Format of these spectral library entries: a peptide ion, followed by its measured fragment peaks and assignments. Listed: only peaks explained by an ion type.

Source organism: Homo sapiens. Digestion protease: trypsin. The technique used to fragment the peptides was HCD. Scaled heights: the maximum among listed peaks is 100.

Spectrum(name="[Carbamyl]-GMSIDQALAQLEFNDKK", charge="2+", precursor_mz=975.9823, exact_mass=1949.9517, Mz=[129.102,147.113,204.080,232.075,275.208,291.112,301.097,313.188,315.130,316.150,319.107,390.235,414.182,428.213,432.192,504.278,547.218,651.346,746.315,762.381,780.388,893.473,1004.513,1021.533,1092.569,1205.653,1276.691,1387.724,1519.775], RelativeIntensity=[19,17,7,30,23,9,100,10,21,16,49,11,40,12,19,20,11,32,35,9,31,26,14,12,58,41,28,12,27], label=["y1-H2O+","y1+","a2+","b2+","y2+","a3+","b3-H2O+","int(QAL)","int(DQA)","int(SID)","b3+","y3+","b4-H2O+","int(IDQA)","b4+","y4+","b5+","y5+","b7+","y6-H2O+","y6+","y7+","y8-NH3+","y8+","y9+","y10+","y11+","y12-NH3+","y13+"])
How sure: 99%

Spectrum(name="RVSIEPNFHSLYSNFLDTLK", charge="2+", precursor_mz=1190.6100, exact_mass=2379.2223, Mz=[120.081,129.102,130.085,136.076,147.112,212.102,361.242,456.287,476.270,575.293,584.294,585.333,589.357,640.834,796.428,813.894,822.905,850.472,887.937,896.440,915.502,943.499,952.985,1001.990,1010.495,1052.010,1061.018,1080.560,1100.567,1108.576,1117.559,1167.577,1181.610,1252.669,1280.676,1300.683,1443.734,1795.885,2019.983], RelativeIntensity=[17,12,6,11,27,6,38,14,27,8,13,71,16,14,12,26,12,12,8,52,12,11,32,11,100,43,33,57,13,22,40,12,63,12,36,29,15,15,26], label=["immonium F","y1-H2O+","y1-NH3+","immonium Y","y1+","int(PN)","y3+","b4+","y4+","b10-H2O++","b10++","b5+","y5+","b11++","b7+","b14-H2O++","b14++","y7+","b15-NH3++","b15++","a8+","b8+","b16++","b17-NH3++","b17++","b18-H2O++","b18++","b9+","y9+","b19-H2O++","b19++","b10+","parent-H2O++","a11+","b11+","y11+","b12+","y15+","b17+"])
How sure: 99%

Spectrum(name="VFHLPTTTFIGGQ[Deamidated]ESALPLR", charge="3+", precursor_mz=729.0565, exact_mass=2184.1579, Mz=[120.081,171.112,175.119,183.149,187.071,211.143,233.164,244.091,251.150,261.158,368.228,384.201,385.254,398.217,497.287,498.340,569.376,656.405,785.449,879.471,897.479,914.491,971.512,1010.531,1026.536,1028.533,1044.550,1141.621,1157.636], RelativeIntensity=[64,9,20,8,6,6,13,6,9,12,14,30,49,6,32,25,25,47,32,16,13,12,29,8,16,100,22,16,7], label=["immonium F","int(IG)","y1+","int(LP-CO)","int(GQ[Deamidated])","int(LP)","int(FI-CO)","int(GGQ[Deamidated])","int(HL)","int(FI)","y3-NH3+","b3+","y3+","int(FHL)","b4+","y4+","y5+","y6+","y7+","b8-H2O+","b8+","y8+","y9+","y10-H2O+","b9-H2O+","y10+","b9+","y11+","b10+"])
How sure: 99%

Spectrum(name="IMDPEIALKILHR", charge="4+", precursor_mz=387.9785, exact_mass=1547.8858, Mz=[157.134,175.119,185.092,185.129,199.108,213.087,217.137,219.080,227.103,242.186,245.131,247.075,269.677,295.151,312.178,324.119,325.210,333.724,340.186,342.129,355.270,360.159,390.266,397.252,411.225,425.262,425.785,455.214,457.215,482.327,521.324,524.307,537.842,538.346,546.849,586.256,595.375,652.884,666.441,779.526,850.562,963.644,1092.685], RelativeIntensity=[21,36,13,11,14,11,31,11,38,10,6,12,4,4,25,4,7,26,13,25,4,24,19,25,8,69,43,6,6,29,4,4,11,100,14,15,38,6,49,21,26,7,4], label=["int(IA-CO)","y1+","int(DP-CO)","int(IA)","int(PE-CO)","int(DP)","a2+","int(MD-CO)","int(PE)","int(LK)","b2+","int(MD)","y4++","y2-NH3+","y2+","int(DPE-H2O)","y5-NH3++","y5++","int(PEI)","int(DPE)","int(LKI)","b3+","y6++","y10+++","int(PEIA)","y3+","y7++","int(DPEI)","b4+","y8++","y4-NH3+","int(PEIAL)","y9-H2O++","y4+","y9++","b5+","y10++","y11++","y5+","y6+","y7+","y8+","y9+"])
How sure: 99%